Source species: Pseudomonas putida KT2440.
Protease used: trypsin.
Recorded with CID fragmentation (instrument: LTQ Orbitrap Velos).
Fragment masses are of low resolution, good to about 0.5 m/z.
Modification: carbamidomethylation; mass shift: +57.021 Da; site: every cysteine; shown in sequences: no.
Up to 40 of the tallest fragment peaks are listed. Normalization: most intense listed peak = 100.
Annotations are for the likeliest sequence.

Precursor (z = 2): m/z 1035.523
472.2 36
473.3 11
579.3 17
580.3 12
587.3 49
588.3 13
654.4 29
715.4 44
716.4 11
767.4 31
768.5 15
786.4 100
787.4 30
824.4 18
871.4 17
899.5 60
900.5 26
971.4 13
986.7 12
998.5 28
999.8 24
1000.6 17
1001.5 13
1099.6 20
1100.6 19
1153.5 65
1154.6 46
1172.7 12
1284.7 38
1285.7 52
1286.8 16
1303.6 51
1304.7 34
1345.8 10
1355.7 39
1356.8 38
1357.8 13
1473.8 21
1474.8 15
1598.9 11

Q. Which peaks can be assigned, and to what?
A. 472.2: y4; 587.3: y5; 715.4: y6; 786.4: y7; 899.5: y8; 998.5: y9; 1099.6: y10; 1303.6: y12; 1473.8: y14; 654.4: b7; 767.4: b8; 824.4: b9; 971.4: b10; 1284.7: b13; 1355.7: b14; 1598.9: b16; 579.3: b6-H2O; 1153.5: b12-H2O; 473.3: y4 13C; 588.3: y5 13C; 716.4: y6 13C; 768.5: b8 13C; 787.4: y7 13C; 900.5: y8 13C; 1154.6: b12-H2O 13C; 1304.7: y12 13C; 1356.8: b14 13C; 1474.8: y14 13C

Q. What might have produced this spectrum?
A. (-17.03)-QAAETLGIGFTVLAQDPAER
Confidence: confident, 99%